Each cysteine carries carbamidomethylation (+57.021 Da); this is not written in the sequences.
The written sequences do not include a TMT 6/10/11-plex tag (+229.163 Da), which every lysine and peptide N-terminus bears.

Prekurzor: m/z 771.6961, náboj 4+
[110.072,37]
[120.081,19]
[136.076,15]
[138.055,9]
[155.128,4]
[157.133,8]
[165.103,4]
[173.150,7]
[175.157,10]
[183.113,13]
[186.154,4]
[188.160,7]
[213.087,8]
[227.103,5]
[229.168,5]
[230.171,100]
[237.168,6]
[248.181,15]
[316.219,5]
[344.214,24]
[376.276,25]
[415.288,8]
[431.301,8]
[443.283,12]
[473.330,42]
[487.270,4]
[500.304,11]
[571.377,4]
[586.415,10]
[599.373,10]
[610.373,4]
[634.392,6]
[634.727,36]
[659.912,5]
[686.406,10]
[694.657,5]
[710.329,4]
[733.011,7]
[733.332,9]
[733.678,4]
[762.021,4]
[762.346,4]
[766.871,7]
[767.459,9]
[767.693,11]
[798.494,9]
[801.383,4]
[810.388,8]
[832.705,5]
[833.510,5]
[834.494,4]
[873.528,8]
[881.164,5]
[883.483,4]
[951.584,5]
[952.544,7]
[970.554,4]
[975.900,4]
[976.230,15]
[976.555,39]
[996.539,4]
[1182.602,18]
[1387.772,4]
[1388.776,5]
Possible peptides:
1. NVGVSFYADKPEVTQEQKK [99%]
Modifications: only the fixed ones
Molecular formula: C128[13C]16H231N29[15N]4O40
Calculated monoisotopic mass: 3082.7474 Da
Error: +2.5 ppm
Explained intensity: 46%
Bonds covered: 11 of 18
Peak labels:
- F immonium, 120.081
- Y immonium, 136.076
- cleaved tag, 230.171
- a1, 316.219
- b1, 344.214
- y1, 376.276
- a2, 415.288
- y3^2, 431.301
- b2, 443.283
- b3, 500.304
- a4, 571.377
- b4, 599.373
- y6^2, 610.373
- y10^3, 634.727
- y7^2, 659.912
- b5, 686.406
- y17^3, 881.164
- b12^2, 883.483
- y10^2, 951.584
- b7, 996.539
- b9, 1182.602

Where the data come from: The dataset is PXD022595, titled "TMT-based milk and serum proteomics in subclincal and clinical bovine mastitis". Material from Bos taurus was analysed. Recorded for this sample: material: serum. Digestion of the proteins employed trypsin. Source instrument: Q Exactive.